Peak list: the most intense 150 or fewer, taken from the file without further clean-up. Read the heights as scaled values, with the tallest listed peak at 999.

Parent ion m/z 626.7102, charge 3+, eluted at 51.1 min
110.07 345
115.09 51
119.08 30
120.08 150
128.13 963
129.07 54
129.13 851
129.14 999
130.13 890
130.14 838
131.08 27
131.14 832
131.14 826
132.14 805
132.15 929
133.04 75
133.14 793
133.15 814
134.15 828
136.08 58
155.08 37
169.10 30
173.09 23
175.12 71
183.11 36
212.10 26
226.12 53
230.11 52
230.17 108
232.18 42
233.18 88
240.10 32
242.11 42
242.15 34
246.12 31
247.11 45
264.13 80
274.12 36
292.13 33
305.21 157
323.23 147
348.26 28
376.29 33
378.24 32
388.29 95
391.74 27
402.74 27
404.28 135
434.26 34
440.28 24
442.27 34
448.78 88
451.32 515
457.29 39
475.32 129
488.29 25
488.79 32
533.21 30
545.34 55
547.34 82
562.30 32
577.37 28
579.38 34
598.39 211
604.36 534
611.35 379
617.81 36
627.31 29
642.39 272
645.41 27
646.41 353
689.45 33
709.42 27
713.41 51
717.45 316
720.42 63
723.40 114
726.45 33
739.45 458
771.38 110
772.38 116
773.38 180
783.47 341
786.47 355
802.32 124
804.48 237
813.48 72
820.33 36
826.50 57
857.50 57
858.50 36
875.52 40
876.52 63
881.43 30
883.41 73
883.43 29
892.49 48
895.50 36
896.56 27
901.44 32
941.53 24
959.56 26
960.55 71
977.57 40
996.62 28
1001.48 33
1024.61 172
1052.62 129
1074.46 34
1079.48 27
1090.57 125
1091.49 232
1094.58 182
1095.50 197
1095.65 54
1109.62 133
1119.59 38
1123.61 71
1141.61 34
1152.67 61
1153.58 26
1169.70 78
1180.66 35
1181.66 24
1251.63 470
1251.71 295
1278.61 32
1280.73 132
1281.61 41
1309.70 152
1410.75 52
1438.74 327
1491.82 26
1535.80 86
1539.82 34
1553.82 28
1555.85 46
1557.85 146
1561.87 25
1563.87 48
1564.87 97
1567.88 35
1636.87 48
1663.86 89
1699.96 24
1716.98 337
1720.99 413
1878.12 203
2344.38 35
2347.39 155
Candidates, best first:
1. (+304.21)-K(+304.21)AEDIDFK(+304.21) - 90%
Mods: a TMTpro tag on the N-terminus, a TMTpro tag on K1 and a TMTpro tag on K8; Chemical formula: C67[13C]21H143N13[15N]6O24; Calculated monoisotopic mass: 1877.1080 Da; Error: +0.4 ppm; Cleavages seen: 6 of 7; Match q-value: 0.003; Source protein: GPI inositol-deacylase (Pgap1, Q765A7); Location: 111-118; Organism: Rattus norvegicus; Neutral mass: 1877.109 Da; Residues the ladder does not order: A2-E3
Peak annotations: 120.08 is imm(F), 128.13 is tag reporter, 129.13 is tag reporter, 129.14 is tag reporter, 130.13 is tag reporter, 130.14 is tag reporter, 131.14 is tag reporter, 131.14 is tag reporter, 132.14 is tag reporter, 132.15 is tag reporter, 133.14 is tag reporter, 133.15 is tag reporter, 134.15 is tag reporter, 305.21 is tag ion, 451.32 is y1, 598.39 is y2, 713.41 is y3, 826.50 is y4, 941.53 is y5, 1052.62 is b4, 1141.61 is y7, 1280.73 is b6, 1878.12 is parent
Further peaks fit a co-eluting peptide: (+304.21)-VAELSATQC(+57.02)C(+57.02)K(+304.21) (3+, m/z 625.67): 475.32 is b2, 604.36 is b3, 611.35 is y2, 717.45 is b4, 771.38 is y3, 804.48 is b5, 875.52 is b6

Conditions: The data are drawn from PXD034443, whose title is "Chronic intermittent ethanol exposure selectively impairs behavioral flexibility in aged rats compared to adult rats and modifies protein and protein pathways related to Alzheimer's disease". Sampled organism(s): Rattus norvegicus. Sample details: material: hippocampus; time: aged (70 weeks old at start); tmt mix: ethanol gavage and water gavage rats; fraction: 4. The proteins had been digested by trypsin. The instrument used was Q Exactive HF.